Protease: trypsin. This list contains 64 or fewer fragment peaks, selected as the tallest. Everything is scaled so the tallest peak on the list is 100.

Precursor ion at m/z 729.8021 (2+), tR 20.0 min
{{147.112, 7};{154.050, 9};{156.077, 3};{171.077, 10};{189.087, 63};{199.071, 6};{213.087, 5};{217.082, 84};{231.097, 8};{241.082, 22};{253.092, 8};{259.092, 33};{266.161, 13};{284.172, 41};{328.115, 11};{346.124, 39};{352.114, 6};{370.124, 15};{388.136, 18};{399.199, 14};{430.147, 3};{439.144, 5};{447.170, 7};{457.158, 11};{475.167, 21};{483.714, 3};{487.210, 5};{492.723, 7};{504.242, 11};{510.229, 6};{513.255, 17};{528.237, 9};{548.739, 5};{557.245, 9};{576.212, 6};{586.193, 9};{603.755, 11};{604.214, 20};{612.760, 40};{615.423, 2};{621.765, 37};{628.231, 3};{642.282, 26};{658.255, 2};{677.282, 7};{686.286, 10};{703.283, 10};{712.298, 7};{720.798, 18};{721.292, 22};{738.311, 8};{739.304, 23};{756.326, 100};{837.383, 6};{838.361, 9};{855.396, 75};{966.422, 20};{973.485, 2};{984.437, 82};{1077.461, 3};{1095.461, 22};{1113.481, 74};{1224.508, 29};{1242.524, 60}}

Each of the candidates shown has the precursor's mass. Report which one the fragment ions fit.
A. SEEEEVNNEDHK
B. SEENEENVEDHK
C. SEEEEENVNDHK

Answer: A

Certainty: 99%
Fragment assignments:
| m/z | ion |
|---|---|
| 756.326 | y6 |
| 217.082 | b2 |
| 984.437 | y8 |
| 855.396 | y7 |
| 1113.481 | y9 |
| 189.087 | a2 |
| 1242.524 | y10 |
| 284.172 | y2 |
| 612.760 | y10-H2O²⁺ |
| 346.124 | b3 |
| 621.765 | y10²⁺ |
| 259.092 | int EE |
| 1224.508 | y10-H2O |
| 642.282 | y5 |
| 739.304 | y6-NH3 |
| 721.292 | precursor-NH3²⁺ |
| 1095.461 | y9-H2O |
| 241.082 | int EE-H2O |
| 475.167 | b4 |
| 604.214 | b5 |
| 966.422 | y8-H2O |
| 388.136 | int EEE |
| 720.798 | precursor-H2O²⁺ |
| 370.124 | int EEE-H2O |
| 399.199 | y3 |
| 266.161 | y2-H2O |
| 457.158 | b4-H2O |
| 328.115 | b3-H2O |
| 703.283 | b6 |
| 686.286 | y11²⁺ |
| 557.245 | y9²⁺ |
| 528.237 | y4 |
| 738.311 | y6-H2O |
| 231.097 | int EE-CO |
| 253.092 | int DH |
| 147.112 | y1 |
| 447.170 | a4 |
| 492.723 | y8²⁺ |
| 677.282 | y11-H2O²⁺ |
| 199.071 | b2-H2O |
| 837.383 | y7-H2O |
| 576.212 | a5 |
| 510.229 | y4-H2O |
| 483.714 | y8-H2O²⁺ |